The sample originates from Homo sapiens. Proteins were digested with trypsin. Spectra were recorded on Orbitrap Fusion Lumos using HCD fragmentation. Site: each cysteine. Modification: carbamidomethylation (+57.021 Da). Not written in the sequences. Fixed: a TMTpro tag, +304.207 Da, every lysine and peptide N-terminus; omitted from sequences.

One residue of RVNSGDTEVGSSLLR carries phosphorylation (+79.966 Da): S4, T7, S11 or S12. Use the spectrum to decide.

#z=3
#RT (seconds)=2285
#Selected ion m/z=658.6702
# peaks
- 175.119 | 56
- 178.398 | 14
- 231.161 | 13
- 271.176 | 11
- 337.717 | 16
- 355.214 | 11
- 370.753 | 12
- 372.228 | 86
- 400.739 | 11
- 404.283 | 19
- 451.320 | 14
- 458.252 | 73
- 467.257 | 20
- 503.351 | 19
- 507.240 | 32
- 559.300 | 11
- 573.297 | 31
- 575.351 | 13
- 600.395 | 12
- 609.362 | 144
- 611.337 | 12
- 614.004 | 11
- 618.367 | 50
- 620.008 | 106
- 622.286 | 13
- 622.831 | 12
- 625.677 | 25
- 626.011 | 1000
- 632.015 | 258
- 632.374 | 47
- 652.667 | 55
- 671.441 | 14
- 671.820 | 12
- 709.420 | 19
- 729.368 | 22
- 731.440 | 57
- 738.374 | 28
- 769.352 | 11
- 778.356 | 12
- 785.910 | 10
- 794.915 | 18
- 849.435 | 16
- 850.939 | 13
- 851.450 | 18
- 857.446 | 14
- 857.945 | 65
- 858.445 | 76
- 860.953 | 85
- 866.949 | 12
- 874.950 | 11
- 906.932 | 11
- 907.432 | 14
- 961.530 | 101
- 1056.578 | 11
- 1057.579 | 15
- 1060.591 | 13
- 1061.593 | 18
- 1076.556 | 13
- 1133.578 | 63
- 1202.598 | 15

It is on S4, making the peptide RVNS[Phospho]GDTEVGSSLLR. Modification at S4 explains b6++ at 507.240, y9 at 961.530 and y11 at 1133.578; modification at T7 does not. The site that agrees with y7 at 731.440, y9 at 961.530 and y11 at 1133.578 is S4 and not S11. Looking at y7 at 731.440, y9 at 961.530 and y11 at 1133.578, the match is with S4, not with S12.

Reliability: 99%
Annotated peaks: 175.119 = y1, 231.161 = b1++, 271.176 = y2-NH3, 337.717 = b3++, 372.228 = b4-H3PO4++, 400.739 = b5-H3PO4++, 458.252 = b6-H3PO4++, 507.240 = b6++, 573.297 = b8-H3PO4++, 575.351 = y5, 622.286 = b8++, 622.831 = b9-H3PO4++, 626.011 = precursor-H3PO4+++, 632.374 = y6, 652.667 = precursor-H2O+++, 671.820 = b9++, 731.440 = y7, 738.374 = b12-H3PO4++, 778.356 = b12-H2O++, 794.915 = b13-H3PO4++, 851.450 = b14-H3PO4++, 961.530 = y9, 1076.556 = y10, 1133.578 = y11, 1202.598 = y12-H3PO4